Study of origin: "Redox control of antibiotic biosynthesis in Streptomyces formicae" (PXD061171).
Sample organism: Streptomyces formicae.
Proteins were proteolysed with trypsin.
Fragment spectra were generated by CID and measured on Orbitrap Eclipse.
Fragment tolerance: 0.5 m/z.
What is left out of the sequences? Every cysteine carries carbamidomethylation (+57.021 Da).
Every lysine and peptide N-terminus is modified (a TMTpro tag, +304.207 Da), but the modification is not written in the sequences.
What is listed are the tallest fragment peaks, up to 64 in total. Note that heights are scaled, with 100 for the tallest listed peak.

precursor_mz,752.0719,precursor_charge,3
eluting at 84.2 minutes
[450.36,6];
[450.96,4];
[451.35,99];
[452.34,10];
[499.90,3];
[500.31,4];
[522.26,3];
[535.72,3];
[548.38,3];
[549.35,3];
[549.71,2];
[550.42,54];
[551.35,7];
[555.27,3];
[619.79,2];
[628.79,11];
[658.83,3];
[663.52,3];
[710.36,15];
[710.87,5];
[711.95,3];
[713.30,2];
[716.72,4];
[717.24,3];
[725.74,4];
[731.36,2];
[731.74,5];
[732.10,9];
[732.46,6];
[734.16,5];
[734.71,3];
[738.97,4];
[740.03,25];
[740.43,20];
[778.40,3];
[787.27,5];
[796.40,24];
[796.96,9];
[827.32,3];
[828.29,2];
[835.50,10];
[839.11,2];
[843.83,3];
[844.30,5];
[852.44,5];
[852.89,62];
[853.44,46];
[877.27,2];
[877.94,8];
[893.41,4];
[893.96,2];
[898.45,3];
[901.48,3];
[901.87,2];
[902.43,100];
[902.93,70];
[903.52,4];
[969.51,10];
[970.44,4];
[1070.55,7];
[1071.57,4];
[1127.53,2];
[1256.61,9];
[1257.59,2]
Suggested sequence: GFGFNAATGEYGDLVK [99%]
Molecular formula: C91[13C]14H158N20[15N]4O30; Calculated monoisotopic mass: 2253.1927 Da; Precursor error: +0.5 ppm; Backbone bonds with an ion: 10 of 15; From protein: Chaperonin GroEL (groEL, A0A291QDT9); Organism: Streptomyces formicae; Observed mass: 2253.194 Da
Assignments:
451.35,y1
452.34,y1 isotope
548.38,b3-H2O
550.42,y2
551.35,y2 isotope
628.79,b10++
663.52,y3
710.36,b11++
713.30,b4
738.97,b12++
778.40,y4
796.40,b13++
835.50,y5
852.89,b14++
898.45,b6
902.43,b15++
969.51,b7
970.44,b7 isotope
1070.55,b8
1071.57,b8 isotope
1256.61,b10
1257.59,b10 isotope